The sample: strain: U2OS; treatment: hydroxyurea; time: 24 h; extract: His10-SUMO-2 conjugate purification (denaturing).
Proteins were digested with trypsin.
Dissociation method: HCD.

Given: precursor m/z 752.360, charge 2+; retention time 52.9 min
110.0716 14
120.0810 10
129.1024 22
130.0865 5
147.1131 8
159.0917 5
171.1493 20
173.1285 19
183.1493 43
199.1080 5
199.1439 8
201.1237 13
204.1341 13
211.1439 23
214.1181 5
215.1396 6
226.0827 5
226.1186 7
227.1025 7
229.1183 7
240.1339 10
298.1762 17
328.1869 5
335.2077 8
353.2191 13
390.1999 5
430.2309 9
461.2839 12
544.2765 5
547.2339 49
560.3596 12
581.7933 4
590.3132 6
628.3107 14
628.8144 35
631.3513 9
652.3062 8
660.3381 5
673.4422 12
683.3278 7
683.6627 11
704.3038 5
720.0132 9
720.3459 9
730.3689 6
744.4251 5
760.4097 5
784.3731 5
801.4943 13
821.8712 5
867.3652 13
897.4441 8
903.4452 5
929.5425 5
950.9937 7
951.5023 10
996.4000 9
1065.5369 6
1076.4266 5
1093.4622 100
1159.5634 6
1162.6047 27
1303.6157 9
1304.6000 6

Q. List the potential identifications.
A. SLPLPEYC(cam)NPEGK, near certain

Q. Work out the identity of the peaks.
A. y(1) at 147.1131 | y(2) at 204.1341 | y(4) at 430.2309 | y(5) at 544.2765 | y(6) at 704.3038 | y(7) at 867.3652 | y(8) at 996.4000 | y(9) at 1093.4622 | y(9)++ at 547.2339 | y(11) at 1303.6157 | y(11)++ at 652.3062 | b(2) at 201.1237 | b(3) at 298.1762 | y(1)-H2O at 129.1024 | y(1)-NH3 at 130.0865 | y(9)-NH3 at 1076.4266 | a(2) at 173.1285

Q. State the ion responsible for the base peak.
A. m/z 1093.4622 is y(9): the last 9 residues (PEYCNPEGK), charge 1+.

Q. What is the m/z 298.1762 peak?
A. The ion b(3) gives the peak at m/z 298.1762; it corresponds to the first 3 residues (SLP), charge 1+.

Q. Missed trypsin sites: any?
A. There are none.

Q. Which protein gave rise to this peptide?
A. Probable JmjC domain-containing histone demethylation protein 2C (JMJD1C, Q15652), residues 2284 to 2296.